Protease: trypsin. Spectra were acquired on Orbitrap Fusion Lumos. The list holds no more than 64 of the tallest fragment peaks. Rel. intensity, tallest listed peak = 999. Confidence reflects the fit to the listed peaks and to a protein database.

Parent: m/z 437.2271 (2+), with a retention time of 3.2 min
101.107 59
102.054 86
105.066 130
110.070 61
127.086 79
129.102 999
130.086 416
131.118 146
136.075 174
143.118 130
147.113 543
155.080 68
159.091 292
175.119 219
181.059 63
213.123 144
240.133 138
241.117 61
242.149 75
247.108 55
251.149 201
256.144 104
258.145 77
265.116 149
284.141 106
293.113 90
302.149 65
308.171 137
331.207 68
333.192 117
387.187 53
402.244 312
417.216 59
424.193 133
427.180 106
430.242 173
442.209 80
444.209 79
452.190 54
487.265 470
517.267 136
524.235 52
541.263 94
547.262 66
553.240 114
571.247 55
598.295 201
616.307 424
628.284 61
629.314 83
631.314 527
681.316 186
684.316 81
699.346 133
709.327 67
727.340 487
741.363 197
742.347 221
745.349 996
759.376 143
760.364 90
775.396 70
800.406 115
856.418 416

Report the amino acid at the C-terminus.
K, lysine.

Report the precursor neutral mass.
872.440 Da, obtained as 2 × (m/z − 1.00728).

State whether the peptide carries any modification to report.
No reportable modification.

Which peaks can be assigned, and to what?
101.107 a1, 102.054 Imm-E, 127.086 int(GP-CO), 129.102 y1-H2O, 130.086 y1-NH3, 147.113 y1, 155.080 int(GP), 159.091 Imm-W, 240.133 b2-H2O, 241.117 b2-NH3, 256.144 int(PW-CO), 258.145 b2, 284.141 int(PW), 333.192 y2, 387.187 b3, 427.180 b4-NH3, 430.242 y3, 444.209 b4, 487.265 y4, 524.235 b5-NH3, 541.263 b5, 598.295 y5-H2O, 616.307 y5, 699.346 a6, 709.327 b6-H2O, 727.340 b6, 745.349 y6

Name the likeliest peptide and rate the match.
KEEGPWK - very strong, 99%

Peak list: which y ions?
y1, y2, y3, y4, y5 and y6.

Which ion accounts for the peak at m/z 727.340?
At m/z 727.340: b6, corresponding to the first 6 residues (KEEGPW), charge 1+.

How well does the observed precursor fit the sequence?
The deviation from the calculated m/z of 437.2269 is +0.5 ppm.